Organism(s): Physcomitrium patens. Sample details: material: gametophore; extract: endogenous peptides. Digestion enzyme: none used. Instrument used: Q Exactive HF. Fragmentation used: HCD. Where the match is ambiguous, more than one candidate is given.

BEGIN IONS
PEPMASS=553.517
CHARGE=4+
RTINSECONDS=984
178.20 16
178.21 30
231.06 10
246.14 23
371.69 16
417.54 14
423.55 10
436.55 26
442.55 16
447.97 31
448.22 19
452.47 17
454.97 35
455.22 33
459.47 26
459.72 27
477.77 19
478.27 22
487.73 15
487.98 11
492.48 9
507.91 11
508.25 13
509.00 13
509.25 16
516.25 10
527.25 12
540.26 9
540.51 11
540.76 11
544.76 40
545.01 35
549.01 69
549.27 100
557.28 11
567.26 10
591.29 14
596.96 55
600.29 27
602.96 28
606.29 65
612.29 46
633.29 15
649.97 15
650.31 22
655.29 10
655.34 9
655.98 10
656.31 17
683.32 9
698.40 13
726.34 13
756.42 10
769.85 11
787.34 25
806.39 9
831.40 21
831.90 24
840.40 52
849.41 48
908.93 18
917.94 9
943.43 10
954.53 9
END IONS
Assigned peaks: y2 +IN (246.14), y7 (787.34), y9 +GV (943.43), y12²⁺ +ANH (633.29), y14²⁺ +SV (726.34), y15²⁺ +S (769.85), b12³⁺ (423.55), b13³⁺ +G (442.55), b17²⁺ (849.41), b18²⁺ +H (917.94), b18³⁺ (612.29), b19³⁺ +M (655.98), y6-NH3 (655.29), b5-H2O (527.25), b6-H2O (655.34), b7-H2O²⁺ (371.69), b11-H2O²⁺ (557.28), b17-H2O²⁺ (840.40), b18-H2O²⁺ (908.93), precursor-H2O⁴⁺ (549.01), precursor-NH3⁴⁺ (549.27), b19³⁺ M+1 (656.31)
Peptide: EGEKTKSSVANHGVDASHMIN
Conf.: firm
Calculated mass: 2210.0386 Da
Backbone bonds with an ion: 9 of 20
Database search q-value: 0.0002
Taxon: Physcomitrium patens